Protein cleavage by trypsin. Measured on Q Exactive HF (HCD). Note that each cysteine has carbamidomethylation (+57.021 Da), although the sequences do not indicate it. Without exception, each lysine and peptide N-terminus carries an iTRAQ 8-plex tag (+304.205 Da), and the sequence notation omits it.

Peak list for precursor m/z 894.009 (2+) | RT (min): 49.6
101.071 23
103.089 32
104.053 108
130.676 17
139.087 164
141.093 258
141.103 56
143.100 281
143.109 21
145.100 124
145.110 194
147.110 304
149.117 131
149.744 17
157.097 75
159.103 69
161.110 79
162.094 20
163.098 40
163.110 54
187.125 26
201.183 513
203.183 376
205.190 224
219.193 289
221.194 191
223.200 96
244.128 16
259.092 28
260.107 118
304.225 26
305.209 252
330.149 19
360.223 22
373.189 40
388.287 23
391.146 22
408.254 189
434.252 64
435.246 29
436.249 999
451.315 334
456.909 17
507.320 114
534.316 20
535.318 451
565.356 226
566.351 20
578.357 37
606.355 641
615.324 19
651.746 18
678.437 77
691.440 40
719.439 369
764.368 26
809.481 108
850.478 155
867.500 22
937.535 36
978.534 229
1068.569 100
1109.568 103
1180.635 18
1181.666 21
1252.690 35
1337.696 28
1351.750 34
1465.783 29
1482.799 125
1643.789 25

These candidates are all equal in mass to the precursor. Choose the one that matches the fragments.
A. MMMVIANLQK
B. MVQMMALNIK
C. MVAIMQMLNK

C. Match counts for b and y ions: 3 for A, 7 for B and 16 for C.

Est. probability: 99%
Fragment ions: 101.071 -> Q immonium, 104.053 -> M immonium, 260.107 -> int MQ, 305.209 -> whole tag, 373.189 -> int IMQ, 391.146 -> int MQM, 408.254 -> a1+, 436.249 -> b1+, 451.315 -> y1+, 507.320 -> a2+, 535.318 -> b2+, 565.356 -> y2+, 578.357 -> a3+, 606.355 -> b3+, 678.437 -> y3+, 691.440 -> a4+, 719.439 -> b4+, 809.481 -> y4+, 850.478 -> b5+, 937.535 -> y5+, 978.534 -> b6+, 1068.569 -> y6+, 1109.568 -> b7+, 1181.666 -> y7+, 1252.690 -> y8+, 1351.750 -> y9+